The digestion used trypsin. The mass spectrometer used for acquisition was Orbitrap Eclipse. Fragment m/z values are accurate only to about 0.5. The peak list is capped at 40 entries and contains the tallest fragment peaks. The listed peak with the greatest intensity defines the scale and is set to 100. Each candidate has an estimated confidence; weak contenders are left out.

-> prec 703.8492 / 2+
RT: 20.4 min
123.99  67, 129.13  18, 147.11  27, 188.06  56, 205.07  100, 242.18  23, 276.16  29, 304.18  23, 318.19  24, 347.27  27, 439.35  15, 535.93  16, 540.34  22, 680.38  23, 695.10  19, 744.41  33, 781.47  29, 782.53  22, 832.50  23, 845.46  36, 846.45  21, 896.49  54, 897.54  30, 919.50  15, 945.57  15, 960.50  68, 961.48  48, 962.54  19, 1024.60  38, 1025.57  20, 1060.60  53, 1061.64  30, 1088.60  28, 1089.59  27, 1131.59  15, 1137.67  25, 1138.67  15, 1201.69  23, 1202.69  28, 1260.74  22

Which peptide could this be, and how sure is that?
* FRQEAEALDAEK: 0.99

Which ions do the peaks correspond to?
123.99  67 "?", 129.13  18 "y(1)-H2O", 147.11  27 "y(1)", 188.06  56 "?", 205.07  100 "?", 242.18  23 "?", 276.16  29 "y(2)", 304.18  23 "b(2)", 318.19  24 "?", 347.27  27 "y(3)", 439.35  15 "?", 535.93  16 "?", 540.34  22 "?", 680.38  23 "?", 695.10  19 "prec-H2O++", 744.41  33 "b(6)-NH3", 781.47  29 "?", 782.53  22 "?", 832.50  23 "b(7)", 845.46  36 "?", 846.45  21 "y(8)", 896.49  54 "?", 897.54  30 "?", 919.50  15 "?", 945.57  15 "b(8)", 960.50  68 "?", 961.48  48 "?", 962.54  19 "?", 1024.60  38 "?", 1025.57  20 "?", 1060.60  53 "b(9)", 1061.64  30 "b(9) M+1", 1088.60  28 "?", 1089.59  27 "?", 1131.59  15 "b(10)", 1137.67  25 "?", 1138.67  15 "?", 1201.69  23 "?", 1202.69  28 "?", 1260.74  22 "b(11)"

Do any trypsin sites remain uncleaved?
Cleavage did not occur after R2; the total is 1.

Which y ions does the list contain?
y1, y2, y3 and y8.

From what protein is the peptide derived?
Kelch repeat and K+ channel tetramerisation domain containing protein (TGME49_262150, S8F4L7), residues 419 to 430.

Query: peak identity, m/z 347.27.
m/z 347.27, ion y(3), the last 3 residues (AEK), charge 1+.